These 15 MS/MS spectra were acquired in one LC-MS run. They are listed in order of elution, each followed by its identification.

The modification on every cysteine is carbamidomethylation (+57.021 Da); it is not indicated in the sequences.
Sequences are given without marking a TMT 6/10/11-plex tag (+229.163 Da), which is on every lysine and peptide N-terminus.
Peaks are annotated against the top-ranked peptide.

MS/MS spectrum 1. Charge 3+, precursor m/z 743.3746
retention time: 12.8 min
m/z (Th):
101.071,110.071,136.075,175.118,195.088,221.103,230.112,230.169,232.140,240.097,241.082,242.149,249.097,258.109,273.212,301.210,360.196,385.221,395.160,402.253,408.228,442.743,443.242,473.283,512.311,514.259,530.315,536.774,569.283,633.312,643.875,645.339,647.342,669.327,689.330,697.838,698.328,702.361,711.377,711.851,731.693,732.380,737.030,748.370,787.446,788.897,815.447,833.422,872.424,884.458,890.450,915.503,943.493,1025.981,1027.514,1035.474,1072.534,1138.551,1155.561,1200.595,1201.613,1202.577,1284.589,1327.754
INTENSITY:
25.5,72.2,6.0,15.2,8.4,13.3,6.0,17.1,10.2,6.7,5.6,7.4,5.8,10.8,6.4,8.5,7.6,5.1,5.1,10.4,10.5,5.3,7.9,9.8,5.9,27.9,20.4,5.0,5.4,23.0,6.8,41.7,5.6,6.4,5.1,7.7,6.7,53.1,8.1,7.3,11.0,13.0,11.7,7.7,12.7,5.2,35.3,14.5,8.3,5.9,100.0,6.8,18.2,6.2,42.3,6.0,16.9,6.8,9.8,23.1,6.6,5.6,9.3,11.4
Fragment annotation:
101.071 imm(Q)
110.071 imm(H)
175.118 y1
195.088 int HG
230.112 int TQ
230.169 tag ion
232.140 y2
240.097 int QE-H2O
242.149 int IQ
258.109 int QE
273.212 a1
301.210 b1
360.196 y3
402.253 b2
473.283 y4
512.311 b3-H2O
514.259 y9²⁺
530.315 b3
569.283 y10-H2O²⁺
633.312 y5
645.339 b4
669.327 b10²⁺
689.330 b11-NH3²⁺
697.838 b11²⁺
698.328 y12-NH3²⁺
702.361 b5
732.380 y6
737.030 parent-H2O³⁺
748.370 b12²⁺
787.446 a6
788.897 b13-H2O²⁺
815.447 b6
833.422 y7
872.424 y8-H2O
890.450 y8
915.503 a7
943.493 b7
1027.514 y9
1072.534 b8
1138.551 y10-NH3
1155.561 y10
1200.595 b9
1284.589 y11
Putative peptide: ATQN[+0.9840]GIQEQHGTVCIQGR via the M+1 peak
Match confidence: probable, 90%
Alternative assignments: none close
Calculated monoisotopic mass: 2226.1014 Da
Order taken from the database: none

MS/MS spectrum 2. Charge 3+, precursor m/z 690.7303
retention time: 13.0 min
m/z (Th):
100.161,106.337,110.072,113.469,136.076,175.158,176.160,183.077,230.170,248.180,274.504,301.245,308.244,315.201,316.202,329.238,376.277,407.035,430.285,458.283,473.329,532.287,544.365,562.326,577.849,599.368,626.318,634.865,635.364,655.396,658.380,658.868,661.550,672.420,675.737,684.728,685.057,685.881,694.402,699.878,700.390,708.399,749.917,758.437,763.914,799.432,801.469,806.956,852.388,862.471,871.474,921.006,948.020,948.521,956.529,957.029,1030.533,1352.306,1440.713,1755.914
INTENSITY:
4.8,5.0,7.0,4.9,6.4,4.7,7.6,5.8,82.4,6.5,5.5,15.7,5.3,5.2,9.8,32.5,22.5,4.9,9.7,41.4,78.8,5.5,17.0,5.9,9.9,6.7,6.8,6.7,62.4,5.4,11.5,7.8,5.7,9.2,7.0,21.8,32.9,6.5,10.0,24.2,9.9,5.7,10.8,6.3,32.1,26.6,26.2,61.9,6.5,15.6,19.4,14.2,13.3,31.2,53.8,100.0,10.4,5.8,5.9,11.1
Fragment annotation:
230.170 tag ion
301.245 a1
329.238 b1
376.277 y1
430.285 a2
458.283 b2
473.329 y2
544.365 y3
577.849 b6²⁺
635.364 b7²⁺
655.396 y4-NH3
672.420 y4
684.728 parent-H2O³⁺
685.057 parent-NH3³⁺
685.881 y8-NH3²⁺
694.402 y8²⁺
699.878 b8²⁺
749.917 y9-NH3²⁺
758.437 y9²⁺
763.914 b9²⁺
799.432 b10²⁺
801.469 y5
806.956 y10²⁺
862.471 y11-H2O²⁺
871.474 y11²⁺
1030.533 y7
Putative peptide: VEPQKNN[+0.9840]EQAPK
Match confidence: secure, 98%
Alternative assignments: none close
Calculated monoisotopic mass: 2069.1726 Da
Mass error: -1.7 ppm
Order taken from the database: none

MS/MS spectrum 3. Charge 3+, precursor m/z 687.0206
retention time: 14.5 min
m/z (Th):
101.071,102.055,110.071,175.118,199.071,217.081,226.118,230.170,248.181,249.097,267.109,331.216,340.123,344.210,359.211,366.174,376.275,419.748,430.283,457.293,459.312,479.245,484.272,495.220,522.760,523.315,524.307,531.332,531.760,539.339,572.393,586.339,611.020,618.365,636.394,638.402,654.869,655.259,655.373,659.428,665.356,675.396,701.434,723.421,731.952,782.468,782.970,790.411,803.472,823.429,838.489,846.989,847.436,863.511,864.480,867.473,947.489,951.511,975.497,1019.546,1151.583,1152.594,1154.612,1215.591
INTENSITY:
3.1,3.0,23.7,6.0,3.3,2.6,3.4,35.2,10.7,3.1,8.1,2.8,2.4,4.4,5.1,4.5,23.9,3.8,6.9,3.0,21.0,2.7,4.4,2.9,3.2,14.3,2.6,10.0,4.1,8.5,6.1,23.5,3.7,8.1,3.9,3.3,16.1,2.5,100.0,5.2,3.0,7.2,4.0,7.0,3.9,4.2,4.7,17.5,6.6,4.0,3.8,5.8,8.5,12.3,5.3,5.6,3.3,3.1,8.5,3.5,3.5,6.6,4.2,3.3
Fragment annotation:
101.071 imm(Q)
102.055 imm(E)
230.170 tag ion
331.216 b1
376.275 y1
430.283 b2
459.312 y2-CH4SO
523.315 y2
531.332 b3
572.393 y3-CH4SO
618.365 b4
636.394 y3
659.428 y4-CH4SO
665.356 parent-CH4SO³⁺
675.396 b5
723.421 y4
790.411 b6
847.436 b7
867.473 y6
975.497 b8
Putative peptide: TVTSGDGQSEGSSLM[+15.9949]K via the M+1 peak
Match confidence: secure, 99%
Alternative assignments: none close
Calculated monoisotopic mass: 2057.0352 Da
Order taken from the database: S9-E10, G11-S12

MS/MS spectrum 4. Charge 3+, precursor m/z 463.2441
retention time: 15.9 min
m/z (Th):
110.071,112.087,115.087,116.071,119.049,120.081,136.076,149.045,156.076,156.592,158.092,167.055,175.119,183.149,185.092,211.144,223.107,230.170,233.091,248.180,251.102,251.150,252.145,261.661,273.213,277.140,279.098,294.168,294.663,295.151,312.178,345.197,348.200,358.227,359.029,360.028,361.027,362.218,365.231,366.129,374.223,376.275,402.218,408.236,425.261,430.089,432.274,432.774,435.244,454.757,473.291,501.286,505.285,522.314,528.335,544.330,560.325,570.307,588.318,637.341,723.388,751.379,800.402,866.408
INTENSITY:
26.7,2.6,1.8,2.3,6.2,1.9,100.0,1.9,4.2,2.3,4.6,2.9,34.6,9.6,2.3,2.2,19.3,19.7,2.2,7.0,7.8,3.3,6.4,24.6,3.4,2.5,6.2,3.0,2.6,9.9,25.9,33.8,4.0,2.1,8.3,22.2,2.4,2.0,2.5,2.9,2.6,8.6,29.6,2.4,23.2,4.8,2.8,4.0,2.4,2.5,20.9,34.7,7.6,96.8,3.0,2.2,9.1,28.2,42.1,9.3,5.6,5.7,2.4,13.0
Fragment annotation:
110.071 imm(H)
112.087 imm(R-NH3)
136.076 imm(Y)
156.592 y2²⁺
158.092 y1-NH3
175.119 y1
183.149 int PL-CO
211.144 int PL
223.107 int SY-CO
230.170 tag ion
233.091 int SY-H2O
251.102 int SY
251.150 int LH
261.661 y4²⁺
279.098 int YD
294.168 y2-H2O
295.151 y2-NH3
312.178 y2
345.197 b1
348.200 int PLH
366.129 int SYD
374.223 a2
402.218 b2
408.236 y3-NH3
425.261 y3
473.291 a3
501.286 b3
505.285 y4-NH3
522.314 y4
560.325 a4
570.307 b4-H2O
588.318 b4
637.341 y5
723.388 a5
751.379 b5
800.402 y6
866.408 b6
Putative peptide: N[+0.9840]GVSYDPLHR
Match confidence: secure, 99%
Alternative assignments: none close
Calculated monoisotopic mass: 1386.7095 Da
Mass error: +0.7 ppm
Order taken from the database: none

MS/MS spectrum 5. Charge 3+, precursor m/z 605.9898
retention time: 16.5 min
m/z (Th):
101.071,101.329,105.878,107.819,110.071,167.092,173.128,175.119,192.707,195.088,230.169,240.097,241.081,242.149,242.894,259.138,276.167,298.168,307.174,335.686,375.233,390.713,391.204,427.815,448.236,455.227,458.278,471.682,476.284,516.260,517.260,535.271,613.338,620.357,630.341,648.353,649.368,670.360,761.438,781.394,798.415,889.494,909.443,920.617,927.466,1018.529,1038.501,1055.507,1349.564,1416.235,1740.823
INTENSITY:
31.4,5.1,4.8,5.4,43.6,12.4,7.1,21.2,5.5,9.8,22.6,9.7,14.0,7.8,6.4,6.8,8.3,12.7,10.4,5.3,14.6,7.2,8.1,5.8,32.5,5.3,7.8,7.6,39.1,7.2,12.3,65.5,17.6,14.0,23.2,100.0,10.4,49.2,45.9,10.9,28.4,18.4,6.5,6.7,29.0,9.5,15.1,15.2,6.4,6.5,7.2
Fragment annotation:
101.071 imm(Q)
110.071 imm(H)
167.092 int GH-CO
175.119 y1
195.088 int GH
230.169 tag ion
242.149 int LQ
259.138 y2-NH3
276.167 y2
298.168 y5-H2O²⁺
307.174 y5²⁺
335.686 y6²⁺
375.233 y3
390.713 y7-H2O²⁺
391.204 y7-NH3²⁺
448.236 b1
455.227 y8-H2O²⁺
458.278 y4-H2O
476.284 y4
517.260 b2-H2O
535.271 b2
613.338 y5
620.357 a3
630.341 b3-H2O
648.353 b3
670.360 y6
761.438 b4
781.394 y7-NH3
798.415 y7
889.494 b5
909.443 y8-H2O
927.466 y8
1018.529 b6
1038.501 y9-NH3
1055.507 y9
Putative peptide: W[+31.9898]SLLQEQGHTVTR
Match confidence: probable, 90%
Alternative assignments: none close
Calculated monoisotopic mass: 1814.9478 Da
Mass error: -0.1 ppm
Order taken from the database: none

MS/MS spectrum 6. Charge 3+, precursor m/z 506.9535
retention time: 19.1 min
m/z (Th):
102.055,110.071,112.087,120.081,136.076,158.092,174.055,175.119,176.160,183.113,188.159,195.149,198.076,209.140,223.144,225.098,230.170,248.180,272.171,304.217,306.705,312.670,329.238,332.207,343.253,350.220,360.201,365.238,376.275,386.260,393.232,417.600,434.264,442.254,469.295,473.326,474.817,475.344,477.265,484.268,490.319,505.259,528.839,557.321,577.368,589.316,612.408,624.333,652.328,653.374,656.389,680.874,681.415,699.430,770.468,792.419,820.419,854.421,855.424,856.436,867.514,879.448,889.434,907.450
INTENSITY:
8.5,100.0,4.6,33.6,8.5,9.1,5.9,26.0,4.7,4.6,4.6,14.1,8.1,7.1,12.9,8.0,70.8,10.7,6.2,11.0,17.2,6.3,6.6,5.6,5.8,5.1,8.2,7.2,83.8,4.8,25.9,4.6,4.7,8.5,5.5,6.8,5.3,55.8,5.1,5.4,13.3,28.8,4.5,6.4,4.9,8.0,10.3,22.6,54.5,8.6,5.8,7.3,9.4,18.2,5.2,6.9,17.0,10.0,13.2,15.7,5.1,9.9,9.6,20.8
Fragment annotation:
110.071 imm(H)
120.081 imm(F)
225.098 int SH
230.170 tag ion
306.705 y3²⁺
350.220 y4²⁺
376.275 y1
434.264 y6²⁺
475.344 y2
477.265 a2
505.259 b2
612.408 y3
624.333 a3
652.328 b3
681.415 y4-H2O
699.430 y4
770.468 y5
792.419 a5
820.419 b5
867.514 y6
879.448 a6
889.434 b6-H2O
907.450 b6
Putative peptide: GW[+31.9898]FPASHVK
Match confidence: probable, 90%
Alternative assignments: none close
Calculated monoisotopic mass: 1517.8396 Da
Mass error: -0.6 ppm
Order taken from the database: G1-W2

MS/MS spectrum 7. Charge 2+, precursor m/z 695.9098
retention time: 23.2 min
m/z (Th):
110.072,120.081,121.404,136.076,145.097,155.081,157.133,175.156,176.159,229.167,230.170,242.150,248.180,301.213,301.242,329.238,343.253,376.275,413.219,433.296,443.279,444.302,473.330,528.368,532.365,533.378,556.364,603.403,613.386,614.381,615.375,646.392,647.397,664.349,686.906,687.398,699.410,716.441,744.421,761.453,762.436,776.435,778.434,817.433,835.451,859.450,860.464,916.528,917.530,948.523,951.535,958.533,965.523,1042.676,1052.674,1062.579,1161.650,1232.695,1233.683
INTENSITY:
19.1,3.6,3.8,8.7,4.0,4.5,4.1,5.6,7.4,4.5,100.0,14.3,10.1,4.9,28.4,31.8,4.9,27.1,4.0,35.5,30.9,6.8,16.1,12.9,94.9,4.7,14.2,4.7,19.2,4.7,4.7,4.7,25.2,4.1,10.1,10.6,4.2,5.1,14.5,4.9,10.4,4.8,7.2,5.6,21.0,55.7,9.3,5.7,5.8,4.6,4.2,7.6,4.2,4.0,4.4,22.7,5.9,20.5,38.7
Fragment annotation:
230.170 tag ion
301.242 a1
329.238 b1
376.275 y1
433.296 y2
443.279 b2
528.368 a3
532.365 y3
556.364 b3
613.386 b4
647.397 y4
686.906 parent-H2O²⁺
687.398 parent-NH3²⁺
744.421 b5
778.434 y5
835.451 y6
859.450 b6
1062.579 y8
Putative peptide: VNLGMN[+0.9840]VGK
Match confidence: secure, 99%
Alternative assignments: none close
Calculated monoisotopic mass: 1389.8056 Da
Mass error: -0.4 ppm
Order taken from the database: none

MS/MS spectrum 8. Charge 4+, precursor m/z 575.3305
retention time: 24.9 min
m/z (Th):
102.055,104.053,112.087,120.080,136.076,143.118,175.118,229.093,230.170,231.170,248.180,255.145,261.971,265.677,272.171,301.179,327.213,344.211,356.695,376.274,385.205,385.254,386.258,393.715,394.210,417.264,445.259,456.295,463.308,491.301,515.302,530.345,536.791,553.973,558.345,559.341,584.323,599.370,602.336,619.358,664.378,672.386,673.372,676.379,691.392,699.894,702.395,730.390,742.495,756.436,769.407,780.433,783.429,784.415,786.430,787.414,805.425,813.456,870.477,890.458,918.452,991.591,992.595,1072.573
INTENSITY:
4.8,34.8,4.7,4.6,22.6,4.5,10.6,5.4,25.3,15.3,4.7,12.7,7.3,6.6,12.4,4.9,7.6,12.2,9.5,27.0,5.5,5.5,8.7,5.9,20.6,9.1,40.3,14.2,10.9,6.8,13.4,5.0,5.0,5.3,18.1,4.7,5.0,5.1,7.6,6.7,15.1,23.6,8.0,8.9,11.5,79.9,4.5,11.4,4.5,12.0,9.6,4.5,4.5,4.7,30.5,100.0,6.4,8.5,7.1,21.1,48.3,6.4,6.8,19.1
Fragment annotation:
102.055 imm(E)
112.087 imm(R-NH3)
136.076 imm(Y)
175.118 y1
229.093 int NN
230.170 tag ion
255.145 y2-NH3
272.171 y2
327.213 int AVR
344.211 b1
385.254 y3
394.210 y7-H2O²⁺
417.264 a2
445.259 b2
456.295 y4
530.345 a3
536.791 y10²⁺
558.345 b3
602.336 y5-NH3
619.358 y5
664.378 y12²⁺
672.386 b4
676.379 y6
699.894 y13²⁺
756.436 y14²⁺
769.407 b5-NH3
786.430 b5
787.414 y7-H2O
805.425 y7
813.456 y15²⁺
870.477 y16²⁺
1072.573 y10
Putative peptide: NTINNIAVRPGLEGYALPR via the M+1 peak
Match confidence: secure, 99%
Alternative assignments: none close
Calculated monoisotopic mass: 2296.2855 Da
Order taken from the database: V8-R9, P10-L12

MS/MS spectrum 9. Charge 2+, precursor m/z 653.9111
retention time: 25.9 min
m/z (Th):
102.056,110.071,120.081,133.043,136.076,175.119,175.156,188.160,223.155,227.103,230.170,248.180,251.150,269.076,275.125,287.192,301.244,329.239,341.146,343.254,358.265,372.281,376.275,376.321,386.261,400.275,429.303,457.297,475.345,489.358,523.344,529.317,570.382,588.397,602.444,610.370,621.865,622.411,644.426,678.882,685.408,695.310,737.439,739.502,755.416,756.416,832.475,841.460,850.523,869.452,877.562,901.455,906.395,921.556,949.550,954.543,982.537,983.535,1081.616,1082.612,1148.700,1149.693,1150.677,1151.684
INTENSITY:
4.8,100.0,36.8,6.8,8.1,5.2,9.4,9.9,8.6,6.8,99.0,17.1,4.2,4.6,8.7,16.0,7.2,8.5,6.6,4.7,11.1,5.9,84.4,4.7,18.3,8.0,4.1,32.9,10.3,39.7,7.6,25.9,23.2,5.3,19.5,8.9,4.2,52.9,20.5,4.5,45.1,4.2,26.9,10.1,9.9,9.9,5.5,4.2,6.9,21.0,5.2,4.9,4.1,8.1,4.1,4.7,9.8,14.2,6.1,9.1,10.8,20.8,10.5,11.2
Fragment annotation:
120.081 imm(F)
230.170 tag ion
287.192 b1
358.265 a2
376.275 y1
386.261 b2
429.303 a3
457.297 b3
475.345 y2
570.382 b4
622.411 y3
685.408 b5
737.439 y4
832.475 b6
850.523 y5
921.556 y6
Putative peptide: GVAIN[+0.9840]FVK
Match confidence: secure, 99%
Alternative assignments: none close
Calculated monoisotopic mass: 1305.8062 Da
Mass error: +1.1 ppm
Order taken from the database: none

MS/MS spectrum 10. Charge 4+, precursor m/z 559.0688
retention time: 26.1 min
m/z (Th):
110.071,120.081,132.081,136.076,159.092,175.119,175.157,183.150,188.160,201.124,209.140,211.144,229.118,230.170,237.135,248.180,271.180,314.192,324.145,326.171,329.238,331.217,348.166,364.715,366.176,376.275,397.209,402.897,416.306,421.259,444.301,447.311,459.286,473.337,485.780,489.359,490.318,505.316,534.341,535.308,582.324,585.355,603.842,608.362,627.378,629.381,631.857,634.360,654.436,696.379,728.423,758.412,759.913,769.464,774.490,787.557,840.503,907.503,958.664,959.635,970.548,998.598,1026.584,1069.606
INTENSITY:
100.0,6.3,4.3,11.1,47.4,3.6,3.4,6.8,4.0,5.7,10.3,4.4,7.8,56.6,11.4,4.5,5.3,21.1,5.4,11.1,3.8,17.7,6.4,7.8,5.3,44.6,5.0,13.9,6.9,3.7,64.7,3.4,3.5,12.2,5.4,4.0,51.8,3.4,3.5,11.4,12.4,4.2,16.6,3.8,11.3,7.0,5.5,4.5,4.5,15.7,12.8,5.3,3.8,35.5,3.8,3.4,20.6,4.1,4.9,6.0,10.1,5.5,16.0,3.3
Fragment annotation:
110.071 imm(H)
159.092 imm(W)
183.150 int IP-CO
201.124 int LD-CO
209.140 int HV-CO
211.144 int IP
229.118 int LD
230.170 tag ion
237.135 int HV
314.192 y3²⁺
324.145 int WH
326.171 int PLD
331.217 b1
348.166 int HVE-H2O
364.715 y4²⁺
366.176 int HVE
376.275 y1
397.209 int PLDA
402.897 y8³⁺
416.306 a2
421.259 y5²⁺
444.301 b2
485.780 y6²⁺
490.318 y2
535.308 y7²⁺
582.324 b8²⁺
603.842 y8²⁺
627.378 y3
631.857 b9²⁺
654.436 b4
696.379 b10²⁺
728.423 y4
769.464 b5
840.503 b6
970.548 y6
1026.584 b7
Putative peptide: TIPLDAWHVEITHNK via the M+1 peak
Match confidence: secure, 99%
Alternative assignments: none close
Calculated monoisotopic mass: 2231.2468 Da
Order taken from the database: P3-L4

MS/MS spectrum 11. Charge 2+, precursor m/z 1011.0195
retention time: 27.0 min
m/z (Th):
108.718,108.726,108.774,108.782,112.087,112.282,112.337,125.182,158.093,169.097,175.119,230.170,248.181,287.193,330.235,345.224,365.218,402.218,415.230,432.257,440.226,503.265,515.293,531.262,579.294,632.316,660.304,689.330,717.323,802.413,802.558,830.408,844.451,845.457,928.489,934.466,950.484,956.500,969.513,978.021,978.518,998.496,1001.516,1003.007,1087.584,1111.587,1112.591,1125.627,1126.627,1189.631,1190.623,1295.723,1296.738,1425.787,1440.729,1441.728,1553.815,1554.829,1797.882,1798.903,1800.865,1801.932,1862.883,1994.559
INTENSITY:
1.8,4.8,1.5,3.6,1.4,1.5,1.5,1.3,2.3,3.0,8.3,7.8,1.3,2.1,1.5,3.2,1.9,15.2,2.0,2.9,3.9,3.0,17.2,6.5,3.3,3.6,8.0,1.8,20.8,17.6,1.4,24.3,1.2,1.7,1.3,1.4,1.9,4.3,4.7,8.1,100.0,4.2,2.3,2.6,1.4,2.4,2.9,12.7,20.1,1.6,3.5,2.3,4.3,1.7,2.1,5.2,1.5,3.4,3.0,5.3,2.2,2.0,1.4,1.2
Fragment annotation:
112.087 imm(R-NH3)
158.093 y1-NH3
175.119 y1
230.170 tag ion
287.193 b1
345.224 y3
402.218 b2
415.230 y4-NH3
432.257 y4
503.265 a3
515.293 y5-CH4SO
531.262 b3
579.294 y5
660.304 b4
689.330 a5
717.323 b5
802.413 a6
830.408 b6
844.451 y8-CH4SO
845.457 y8-CH4SO iso1
978.021 parent-CH4SO²⁺
978.518 parent-CH4SO²⁺ iso1
998.496 b8
1001.516 parent-NH3²⁺
1111.587 b9
1112.591 b9 iso1
1125.627 y11-CH4SO
1126.627 y11-CH4SO iso1
1189.631 y11
1295.723 y13-CH4SO
1440.729 b12
1441.728 b12 iso1
1553.815 y15-CH4SO
1554.829 y15-CH4SO iso1
Putative peptide: GDEEGIPAITIDM[+15.9949]SGLR via the M+2 peak
Match confidence: secure, 99%
Alternative assignments: none close
Calculated monoisotopic mass: 2018.0193 Da
Order taken from the database: P7-A8, T10-D12, G15-L16

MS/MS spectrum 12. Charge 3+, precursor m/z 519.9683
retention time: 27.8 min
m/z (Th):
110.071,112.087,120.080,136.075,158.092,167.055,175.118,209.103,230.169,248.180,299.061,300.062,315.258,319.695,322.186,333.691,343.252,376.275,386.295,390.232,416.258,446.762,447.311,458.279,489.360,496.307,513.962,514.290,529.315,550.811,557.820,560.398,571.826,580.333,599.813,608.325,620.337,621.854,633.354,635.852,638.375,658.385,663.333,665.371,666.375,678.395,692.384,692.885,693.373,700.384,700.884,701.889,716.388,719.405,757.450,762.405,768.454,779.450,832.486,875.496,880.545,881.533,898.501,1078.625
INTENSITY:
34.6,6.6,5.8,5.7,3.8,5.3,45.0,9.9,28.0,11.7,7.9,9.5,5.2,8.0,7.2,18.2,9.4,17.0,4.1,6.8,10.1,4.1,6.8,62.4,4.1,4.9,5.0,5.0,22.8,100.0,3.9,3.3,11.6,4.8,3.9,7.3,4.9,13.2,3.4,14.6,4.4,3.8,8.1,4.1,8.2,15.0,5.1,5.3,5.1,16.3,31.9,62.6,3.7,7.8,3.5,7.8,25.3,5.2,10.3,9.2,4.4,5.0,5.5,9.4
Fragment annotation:
110.071 imm(H)
112.087 imm(R-NH3)
158.092 y1-NH3
175.118 y1
209.103 int AH
230.169 tag ion
315.258 a1
322.186 int AHL
333.691 b4²⁺
343.252 b1
390.232 b5²⁺
416.258 y3
446.762 y7²⁺
458.279 b2
496.307 b7²⁺
513.962 parent-H2O³⁺
514.290 parent-NH3³⁺
529.315 b3
550.811 y9²⁺
571.826 b8²⁺
599.813 y10-NH3²⁺
608.325 y10²⁺
635.852 b9²⁺
638.375 a4
663.333 y5-NH3
666.375 b4
692.384 b10²⁺
692.885 b10²⁺ iso1
762.405 y6-NH3
779.450 b5
875.496 y7-NH3
Putative peptide: LDAHLVLEQLR and a sodium ion in place of a proton (+21.982 Da), position not fixed by the fragments
Match confidence: probable, 90%
Alternative assignments: none close

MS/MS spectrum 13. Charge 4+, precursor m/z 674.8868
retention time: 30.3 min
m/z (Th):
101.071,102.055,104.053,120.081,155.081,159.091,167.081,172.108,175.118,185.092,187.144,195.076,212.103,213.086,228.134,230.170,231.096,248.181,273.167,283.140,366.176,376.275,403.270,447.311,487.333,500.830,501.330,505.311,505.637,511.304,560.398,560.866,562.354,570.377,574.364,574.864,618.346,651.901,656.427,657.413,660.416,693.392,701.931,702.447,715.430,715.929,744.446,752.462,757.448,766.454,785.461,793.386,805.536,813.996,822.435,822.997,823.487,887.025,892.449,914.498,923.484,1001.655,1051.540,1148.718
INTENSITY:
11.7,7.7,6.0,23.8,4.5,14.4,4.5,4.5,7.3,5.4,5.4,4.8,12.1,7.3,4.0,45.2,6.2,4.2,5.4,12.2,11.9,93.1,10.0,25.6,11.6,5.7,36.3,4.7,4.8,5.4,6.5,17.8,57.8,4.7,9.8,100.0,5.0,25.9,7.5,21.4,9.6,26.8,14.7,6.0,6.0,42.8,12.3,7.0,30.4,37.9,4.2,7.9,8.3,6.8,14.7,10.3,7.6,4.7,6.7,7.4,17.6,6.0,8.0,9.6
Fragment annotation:
101.071 imm(Q)
102.055 imm(E)
104.053 imm(M)
120.081 imm(F)
155.081 int PG
159.091 imm(W)
213.086 int TE-H2O
230.170 tag ion
231.096 int TE
273.167 y2-NH3²⁺
283.140 int PGQ
376.275 y1
403.270 b3²⁺
501.330 b5²⁺
562.354 y2
574.864 b6²⁺
651.901 b8²⁺
693.392 y3
715.929 b9²⁺
757.448 b10-H2O²⁺
766.454 b10²⁺
805.536 b3
813.996 b11-H2O²⁺
822.435 y4
822.997 b11²⁺
887.025 b12²⁺
923.484 y5
1001.655 b5
1051.540 y6
1148.718 b6
Putative peptide: FAKPVFPGQTLQTEMWK via the M+1 peak
Match confidence: secure, 99%
Alternative assignments: none close
Calculated monoisotopic mass: 2694.5176 Da
Order taken from the database: F1-K3, P4-V5, P7-G8

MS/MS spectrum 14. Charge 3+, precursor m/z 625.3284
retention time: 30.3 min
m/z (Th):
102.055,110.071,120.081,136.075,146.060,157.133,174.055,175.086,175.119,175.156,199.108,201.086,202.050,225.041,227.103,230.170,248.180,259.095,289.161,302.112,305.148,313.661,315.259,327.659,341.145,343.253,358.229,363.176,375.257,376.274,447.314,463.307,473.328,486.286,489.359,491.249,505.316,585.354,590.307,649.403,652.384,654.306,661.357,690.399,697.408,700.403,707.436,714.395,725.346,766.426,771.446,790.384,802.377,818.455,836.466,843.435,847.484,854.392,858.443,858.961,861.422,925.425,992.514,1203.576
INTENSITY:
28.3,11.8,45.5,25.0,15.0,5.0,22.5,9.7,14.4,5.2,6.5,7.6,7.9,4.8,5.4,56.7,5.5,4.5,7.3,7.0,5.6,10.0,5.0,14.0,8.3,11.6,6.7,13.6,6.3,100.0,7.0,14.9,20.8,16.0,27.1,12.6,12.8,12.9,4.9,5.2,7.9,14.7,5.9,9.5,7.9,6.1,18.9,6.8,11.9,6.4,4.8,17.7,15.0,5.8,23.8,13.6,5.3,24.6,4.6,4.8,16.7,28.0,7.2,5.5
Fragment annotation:
102.055 imm(E)
136.075 imm(Y)
230.170 tag ion
376.274 y1
489.359 y2
491.249 b2
590.307 b3-CH4SO
654.306 b3
690.399 y3-NH3
707.436 y3
725.346 b4
818.455 y4-H2O
836.466 y4
854.392 b5
861.422 b6-CH4SO
925.425 b6
Putative peptide: M[+15.9949]NYAEAIEW[+31.9898]LK
Match confidence: probable, 90%
Alternative assignments: none close
Calculated monoisotopic mass: 1872.9697 Da
Mass error: -3.4 ppm
Order taken from the database: M1-N2

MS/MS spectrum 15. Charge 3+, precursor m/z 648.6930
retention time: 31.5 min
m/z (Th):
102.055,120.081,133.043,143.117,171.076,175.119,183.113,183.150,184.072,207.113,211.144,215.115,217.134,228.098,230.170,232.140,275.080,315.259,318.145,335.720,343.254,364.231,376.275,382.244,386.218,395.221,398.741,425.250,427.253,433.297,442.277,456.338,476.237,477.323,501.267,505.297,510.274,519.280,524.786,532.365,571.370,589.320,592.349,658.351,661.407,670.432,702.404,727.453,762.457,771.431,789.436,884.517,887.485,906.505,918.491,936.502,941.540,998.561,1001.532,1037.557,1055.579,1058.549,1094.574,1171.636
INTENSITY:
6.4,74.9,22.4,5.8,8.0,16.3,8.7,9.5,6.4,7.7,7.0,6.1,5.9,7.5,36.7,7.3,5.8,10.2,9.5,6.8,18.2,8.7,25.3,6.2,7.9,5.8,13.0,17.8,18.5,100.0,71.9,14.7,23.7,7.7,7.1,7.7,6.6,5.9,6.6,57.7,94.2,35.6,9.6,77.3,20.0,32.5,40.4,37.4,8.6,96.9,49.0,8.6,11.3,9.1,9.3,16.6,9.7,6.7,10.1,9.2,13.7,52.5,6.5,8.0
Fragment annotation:
102.055 imm(E)
133.043 imm(C(cam))
175.119 y1
183.150 int PL-CO
211.144 int PL
215.115 y2-NH3
230.170 tag ion
232.140 y2
275.080 int GCG
315.259 a1
343.254 b1
386.218 y7²⁺
425.250 y4-NH3
442.277 y4
456.338 b2
571.370 b3
658.351 y6
670.432 b4
727.453 b5
771.431 y7
884.517 y8
887.485 b6
941.540 y9
998.561 y10
1001.532 b8
1055.579 y11
1058.549 b9
1171.636 b10
Putative peptide: ILDVGCGGGLLSEPLGR via the M+2 peak
Match confidence: secure, 99%
Alternative assignments: none close
Calculated monoisotopic mass: 1941.0556 Da
Order taken from the database: S12-E13, P14-L15

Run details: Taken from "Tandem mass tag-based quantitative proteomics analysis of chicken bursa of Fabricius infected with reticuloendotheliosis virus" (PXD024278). Material from Gallus gallus was analysed. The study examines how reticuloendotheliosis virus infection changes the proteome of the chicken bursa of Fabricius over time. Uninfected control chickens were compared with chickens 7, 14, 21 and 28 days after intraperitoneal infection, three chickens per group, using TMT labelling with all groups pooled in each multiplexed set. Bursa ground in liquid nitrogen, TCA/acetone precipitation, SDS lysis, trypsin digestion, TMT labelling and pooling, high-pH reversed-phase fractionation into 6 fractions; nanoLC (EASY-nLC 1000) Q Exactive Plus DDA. Recorded for this sample: strain: specific-pathogen-free chicken; material: bursa of Fabricius; fraction: 5. Cleaved with trypsin. Which instrument and fragmentation? Q Exactive Plus and HCD.